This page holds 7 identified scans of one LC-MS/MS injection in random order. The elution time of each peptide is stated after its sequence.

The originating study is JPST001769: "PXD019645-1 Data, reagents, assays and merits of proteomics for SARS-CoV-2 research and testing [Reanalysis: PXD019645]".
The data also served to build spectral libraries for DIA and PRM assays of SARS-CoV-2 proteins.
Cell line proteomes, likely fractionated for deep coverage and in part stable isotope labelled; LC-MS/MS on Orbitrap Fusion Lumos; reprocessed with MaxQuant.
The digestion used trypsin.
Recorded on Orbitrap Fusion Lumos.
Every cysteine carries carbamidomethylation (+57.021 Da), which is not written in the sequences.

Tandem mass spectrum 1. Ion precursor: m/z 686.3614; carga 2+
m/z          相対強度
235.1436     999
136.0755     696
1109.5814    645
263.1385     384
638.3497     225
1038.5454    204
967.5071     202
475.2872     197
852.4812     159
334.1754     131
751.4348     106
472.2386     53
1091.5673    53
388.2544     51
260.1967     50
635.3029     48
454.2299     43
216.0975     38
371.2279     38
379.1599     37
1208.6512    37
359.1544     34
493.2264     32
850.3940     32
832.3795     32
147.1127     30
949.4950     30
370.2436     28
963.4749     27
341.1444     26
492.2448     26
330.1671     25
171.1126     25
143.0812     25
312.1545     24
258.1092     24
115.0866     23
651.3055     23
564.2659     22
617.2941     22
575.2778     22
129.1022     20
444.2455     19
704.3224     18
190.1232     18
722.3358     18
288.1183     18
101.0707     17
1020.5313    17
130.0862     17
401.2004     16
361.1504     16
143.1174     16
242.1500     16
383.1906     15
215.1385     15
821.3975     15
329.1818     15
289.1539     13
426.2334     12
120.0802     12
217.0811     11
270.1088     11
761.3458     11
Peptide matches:
#1 YVAADTLYSQIK, probability 0.99
Annotation: immonium Q (101.0707); int(AA-28) (115.0866); y1-18 (129.1022); y1-17 (130.0862); immonium Y (136.0755); int(AA) (143.0812); int(VA-28) (143.1174); y1 (147.1127); int(VA) (171.1126); int(TL) (215.1385); int(SQ) (216.0975); int(DT) (217.0811); a2 (235.1436); int(QI) (242.1500); int(AAD) (258.1092); y2 (260.1967); b2 (263.1385); int(ADT-18) (270.1088); int(ADT) (288.1183); int(DTL-18) (312.1545); int(SQI) (329.1818); int(DTL) (330.1671); b3 (334.1754); int(AADT) (359.1544); int(YSQ-18) (361.1504); y3-18 (370.2436); y3-17 (371.2279); int(YSQ) (379.1599); y3 (388.2544); int(ADTL) (401.2004); y4 (475.2872); int(LYSQ) (492.2448); int(DTLY) (493.2264); y5 (638.3497); y6 (751.4348); y7 (852.4812); y8-18 (949.4950); y8 (967.5071); y9-18 (1020.5313); y9 (1038.5454); y10-18 (1091.5673); y10 (1109.5814); y11 (1208.6512)
RT: 10.1 min

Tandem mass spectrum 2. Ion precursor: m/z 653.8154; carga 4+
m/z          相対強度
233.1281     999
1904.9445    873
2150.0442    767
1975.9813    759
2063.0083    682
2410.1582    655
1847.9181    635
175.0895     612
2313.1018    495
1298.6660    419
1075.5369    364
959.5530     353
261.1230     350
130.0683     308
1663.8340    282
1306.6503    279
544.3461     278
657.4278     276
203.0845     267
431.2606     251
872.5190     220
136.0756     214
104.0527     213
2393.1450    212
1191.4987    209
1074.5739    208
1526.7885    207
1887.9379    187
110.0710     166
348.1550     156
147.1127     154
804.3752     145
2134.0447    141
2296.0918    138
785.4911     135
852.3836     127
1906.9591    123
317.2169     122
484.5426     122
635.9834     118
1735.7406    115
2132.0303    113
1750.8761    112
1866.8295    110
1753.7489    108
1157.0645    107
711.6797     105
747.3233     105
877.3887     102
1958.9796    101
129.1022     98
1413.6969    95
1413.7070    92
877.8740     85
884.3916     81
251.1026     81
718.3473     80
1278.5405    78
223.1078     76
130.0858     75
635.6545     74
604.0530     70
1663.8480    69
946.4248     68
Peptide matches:
#1 MAPYSSAGPSHLDSHDSSQLLNGLK, probability 0.99
Annotation: immonium M (104.0527); immonium H (110.0710); y1-18 (129.1022); y1-17 (130.0858); immonium Y (136.0756); y1 (147.1127); a2 (175.0895); b2 (203.0845); int(YS-28) (223.1078); int(PY-28) (233.1281); int(YS) (251.1026); int(PY) (261.1230); y3 (317.2169); int(PYS) (348.1550); y4 (431.2606); y5 (544.3461); y18^3 (635.6545); y18^3+i (635.9834); y6 (657.4278); b8-18 (747.3233); y7 (785.4911); y8 (872.5190); y9 (959.5530); y10 (1074.5739); y21^2 (1075.5369); y22^2 (1157.0645); y12 (1298.6660); y13 (1413.6969); y14 (1526.7885); y15 (1663.8340); y16 (1750.8761); y17 (1847.9181); y18-17 (1887.9379); y18 (1904.9445); y19-17 (1958.9796); y19 (1975.9813); y20 (2063.0083); y21-18 (2132.0303); y21 (2150.0442); y22-17 (2296.0918); y22 (2313.1018); y23-17 (2393.1450); y23 (2410.1582)
RT: 9.5 min

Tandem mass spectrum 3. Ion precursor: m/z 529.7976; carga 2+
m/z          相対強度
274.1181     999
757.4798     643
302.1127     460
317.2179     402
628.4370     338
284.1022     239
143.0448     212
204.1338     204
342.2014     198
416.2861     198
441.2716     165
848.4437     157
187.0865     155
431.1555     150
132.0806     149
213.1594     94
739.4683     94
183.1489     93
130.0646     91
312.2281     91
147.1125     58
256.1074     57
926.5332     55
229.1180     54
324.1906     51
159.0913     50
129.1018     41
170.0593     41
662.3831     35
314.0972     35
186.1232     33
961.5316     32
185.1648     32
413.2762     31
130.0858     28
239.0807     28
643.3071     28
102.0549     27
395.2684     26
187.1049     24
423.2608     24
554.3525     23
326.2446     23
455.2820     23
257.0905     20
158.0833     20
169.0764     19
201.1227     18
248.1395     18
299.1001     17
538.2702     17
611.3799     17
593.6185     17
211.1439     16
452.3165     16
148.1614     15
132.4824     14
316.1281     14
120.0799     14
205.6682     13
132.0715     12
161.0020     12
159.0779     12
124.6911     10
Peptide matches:
#1 DWEVLVLGK, probability 0.99
Annotation: immonium E (102.0549); y1-18 (129.1018); y1-17 (130.0858); y1 (147.1125); immonium W (159.0913); int(VL-28) (185.1648); y2-18 (186.1232); y2-17 (187.1049); int(EV-28) (201.1227); y2 (204.1338); int(VL) (213.1594); int(EV) (229.1180); a2 (274.1181); b2-18 (284.1022); b2 (302.1127); int(VLV) (312.2281); int(WE) (316.1281); y3 (317.2179); int(EVL-18) (324.1906); int(LVL) (326.2446); int(EVL) (342.2014); y4 (416.2861); b3 (431.1555); int(EVLV) (441.2716); y6 (628.4370); b5 (643.3071); y7-18 (739.4683); y7 (757.4798); y8-17 (926.5332)
RT: 15.0 min

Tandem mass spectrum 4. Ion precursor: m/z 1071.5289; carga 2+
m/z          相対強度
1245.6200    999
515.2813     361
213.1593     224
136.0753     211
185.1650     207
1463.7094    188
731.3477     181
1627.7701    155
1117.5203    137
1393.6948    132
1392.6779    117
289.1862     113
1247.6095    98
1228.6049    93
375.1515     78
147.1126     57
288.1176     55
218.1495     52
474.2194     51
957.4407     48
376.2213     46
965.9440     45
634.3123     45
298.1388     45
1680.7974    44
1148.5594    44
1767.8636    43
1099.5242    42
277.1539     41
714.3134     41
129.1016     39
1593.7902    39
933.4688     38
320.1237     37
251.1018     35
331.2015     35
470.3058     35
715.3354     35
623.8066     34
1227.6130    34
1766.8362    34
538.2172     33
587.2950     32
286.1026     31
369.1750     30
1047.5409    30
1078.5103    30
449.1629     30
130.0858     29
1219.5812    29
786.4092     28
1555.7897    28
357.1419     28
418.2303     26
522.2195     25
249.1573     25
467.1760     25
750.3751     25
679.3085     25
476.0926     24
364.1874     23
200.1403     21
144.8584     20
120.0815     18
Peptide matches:
#1 VLYSSEAFPTNFRDPEAAK, probability 0.99
Annotation: immonium F (120.0815); y1-18 (129.1016); y1-17 (130.0858); immonium Y (136.0753); y1 (147.1126); a2 (185.1650); y2-18 (200.1403); b2 (213.1593); y2 (218.1495); int(LY-28) (249.1573); int(YS) (251.1018); int(LY) (277.1539); int(SEA) (288.1176); y3 (289.1862); int(PEA) (298.1388); int(LYS) (364.1874); int(PEAA) (369.1750); int(SSEA) (375.1515); b3 (376.2213); y4 (418.2303); int(YSSE) (467.1760); y5 (515.2813); int(PTNFRD) (731.3477); b7 (750.3751); y7 (786.4092); y8 (933.4688); y10 (1148.5594); y11-18 (1227.6130); y11-17 (1228.6049); y11 (1245.6200); y12 (1392.6779); y13 (1463.7094); b14 (1627.7701); y16 (1766.8362)
RT: 10.4 min

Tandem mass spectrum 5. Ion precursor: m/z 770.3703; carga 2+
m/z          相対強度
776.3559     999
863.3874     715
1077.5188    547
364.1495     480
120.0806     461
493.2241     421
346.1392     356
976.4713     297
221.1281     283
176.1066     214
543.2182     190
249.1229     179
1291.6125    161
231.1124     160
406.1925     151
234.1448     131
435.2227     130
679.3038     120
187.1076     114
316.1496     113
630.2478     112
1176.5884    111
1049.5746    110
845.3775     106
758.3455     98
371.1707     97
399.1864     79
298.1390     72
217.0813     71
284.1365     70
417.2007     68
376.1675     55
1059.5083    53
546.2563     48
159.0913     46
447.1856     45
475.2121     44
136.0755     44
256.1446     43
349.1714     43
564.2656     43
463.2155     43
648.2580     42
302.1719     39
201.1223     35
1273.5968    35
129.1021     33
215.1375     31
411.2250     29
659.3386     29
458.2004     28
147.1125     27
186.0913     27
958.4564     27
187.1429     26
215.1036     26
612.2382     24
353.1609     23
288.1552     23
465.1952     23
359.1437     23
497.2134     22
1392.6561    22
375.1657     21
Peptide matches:
#1 FTDVTLSPWSGDSK, probability 0.99
Annotation: immonium F (120.0806); y1-18 (129.1021); y1 (147.1125); immonium W (159.0913); int(DV-28) (187.1076); int(TL-28) (187.1429); int(VT) (201.1223); int(DV) (215.1036); int(TL) (215.1375); int(TD) (217.0813); a2 (221.1281); b2-18 (231.1124); y2 (234.1448); b2 (249.1229); int(PW-28) (256.1446); int(PW) (284.1365); int(TDV-18) (298.1390); int(TLS) (302.1719); int(TDV) (316.1496); b3-18 (346.1392); y3 (349.1714); int(SPW-18) (353.1609); b3 (364.1495); int(SPW) (371.1707); y4 (406.1925); a4 (435.2227); int(SPWS) (458.2004); b4 (463.2155); y5-18 (475.2121); y5 (493.2241); int(PWSGD) (543.2182); b5-18 (546.2563); b5 (564.2656); int(PWSGDS) (630.2478); b6-18 (659.3386); y6 (679.3038); y7-18 (758.3455); y7 (776.3559); y8-18 (845.3775); y8 (863.3874); y9-18 (958.4564); y9 (976.4713); y10-18 (1059.5083); y10 (1077.5188); y11 (1176.5884); y12-18 (1273.5968); y12 (1291.6125); y13 (1392.6561)
RT: 11.8 min

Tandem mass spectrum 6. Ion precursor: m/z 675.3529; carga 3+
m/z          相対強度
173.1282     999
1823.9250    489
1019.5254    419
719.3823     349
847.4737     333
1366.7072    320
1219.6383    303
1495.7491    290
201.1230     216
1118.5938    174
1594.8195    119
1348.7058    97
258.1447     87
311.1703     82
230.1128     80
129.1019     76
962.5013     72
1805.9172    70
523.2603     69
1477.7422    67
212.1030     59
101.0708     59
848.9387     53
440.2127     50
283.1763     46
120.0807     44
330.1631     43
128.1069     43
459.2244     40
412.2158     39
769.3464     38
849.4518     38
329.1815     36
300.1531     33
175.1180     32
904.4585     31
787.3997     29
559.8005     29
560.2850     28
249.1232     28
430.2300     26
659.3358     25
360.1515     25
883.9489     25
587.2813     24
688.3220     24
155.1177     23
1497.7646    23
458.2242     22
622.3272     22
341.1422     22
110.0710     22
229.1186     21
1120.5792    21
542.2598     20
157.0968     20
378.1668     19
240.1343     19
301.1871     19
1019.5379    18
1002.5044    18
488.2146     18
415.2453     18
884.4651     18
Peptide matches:
#1 TVGATVEFTVGDKPVSNFR, probability 0.99
Annotation: immonium F (120.0807); int(VG-28) (129.1019); int(VG) (157.0968); a2 (173.1282); y1 (175.1180); b2 (201.1230); int(GAT-18) (212.1030); int(VE) (229.1186); int(GAT) (230.1128); b3-18 (240.1343); int(FT) (249.1232); b3 (258.1447); a4 (301.1871); b4-18 (311.1703); b4 (329.1815); int(TVE) (330.1631); int(EFT) (378.1668); b5-18 (412.2158); b5 (430.2300); y4 (523.2603); y10^2 (559.8005); y5 (622.3272); y6 (719.3823); b8-18 (787.3997); y7 (847.4737); y16^2 (883.9489); y8 (962.5013); y9-17 (1002.5044); y9 (1019.5254); y10 (1118.5938); y11 (1219.6383); y12-18 (1348.7058); y12 (1366.7072); y13-18 (1477.7422); y13 (1495.7491); y14 (1594.8195); y17-18 (1805.9172); y17 (1823.9250)
RT: 10.2 min

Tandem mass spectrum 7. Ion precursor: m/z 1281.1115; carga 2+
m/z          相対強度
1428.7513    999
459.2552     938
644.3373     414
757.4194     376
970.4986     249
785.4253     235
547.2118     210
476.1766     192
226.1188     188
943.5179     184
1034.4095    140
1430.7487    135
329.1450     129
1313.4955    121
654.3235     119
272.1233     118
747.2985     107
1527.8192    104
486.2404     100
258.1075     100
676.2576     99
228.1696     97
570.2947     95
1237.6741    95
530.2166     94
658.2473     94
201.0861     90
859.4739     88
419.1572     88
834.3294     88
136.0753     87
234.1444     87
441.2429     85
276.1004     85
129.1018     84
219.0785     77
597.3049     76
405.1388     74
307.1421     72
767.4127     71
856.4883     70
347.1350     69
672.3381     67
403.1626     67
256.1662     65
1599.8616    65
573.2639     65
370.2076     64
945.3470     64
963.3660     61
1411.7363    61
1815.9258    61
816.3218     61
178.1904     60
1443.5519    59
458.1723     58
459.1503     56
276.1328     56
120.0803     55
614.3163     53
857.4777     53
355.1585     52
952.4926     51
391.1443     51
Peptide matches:
#1 AEAM[Oxidation]QEASEAVPSGMLSVLGQPQSK, probability 0.99
Annotation: y1-18 (129.1018); b2 (201.0861); int(AM[Oxidation]) (219.0785); int(QP) (226.1188); y2 (234.1444); int(QE) (258.1075); b3 (272.1233); int(M[Oxidation]Q) (276.1004); int(QEA) (329.1450); int(AM[Oxidation]Q) (347.1350); b4-64 (355.1585); b4 (419.1572); y4-18 (441.2429); y4 (459.2552); int(EAM[Oxidation]Q) (476.1766); int(PSGML) (486.2404); b5 (547.2118); y5-17 (570.2947); y12-17^2 (614.3163); y6 (644.3373); b6-18 (658.2473); b6 (676.2576); b7 (747.2985); y7 (757.4194); b8-18 (816.3218); b8 (834.3294); y8 (856.4883); y9 (943.5179); b9 (963.3660); b10 (1034.4095); y14-17 (1411.7363); y14 (1428.7513); y15 (1527.8192)
RT: 13.3 min